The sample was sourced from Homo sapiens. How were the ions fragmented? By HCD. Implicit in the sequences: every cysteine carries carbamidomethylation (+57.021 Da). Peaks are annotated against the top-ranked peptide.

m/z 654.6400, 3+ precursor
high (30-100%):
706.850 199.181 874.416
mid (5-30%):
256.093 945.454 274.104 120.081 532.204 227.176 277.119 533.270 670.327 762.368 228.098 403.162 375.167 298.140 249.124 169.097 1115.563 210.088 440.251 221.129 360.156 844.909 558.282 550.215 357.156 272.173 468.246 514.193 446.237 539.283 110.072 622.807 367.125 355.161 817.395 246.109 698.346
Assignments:
272.17 → y2 +PR
446.24 → y4 +SS
533.27 → y5 +S
670.33 → y6 +H
817.40 → y7 +F
874.42 → y8 +G
945.45 → y9 +A
1115.56 → y11 +GL
558.28 → y11²⁺
622.81 → y12²⁺ +E
706.85 → y14²⁺ +PA
844.91 → y16²⁺ +FE
274.10 → b3 +DGT
550.22 → b5 +FE
762.37 → y15-H2O²⁺
256.09 → b3-H2O
403.16 → b4-H2O
532.20 → b5-H2O
246.11 → a3
169.10 → internal PA
221.13 → internal TF-CO
249.12 → internal TF
277.12 → internal FE
298.14 → internal EPA
355.16 → internal PAEG
468.25 → internal PAEGL
539.28 → internal PAEGLA
110.07 → immonium H
120.08 → immonium F
Proposed peptide: DGTFEPAEGLAGFHSSSPR [0.99]
Precursor mass error: +3.4 ppm; Matched intensity: 77%; Neutral mass: 1960.898 Da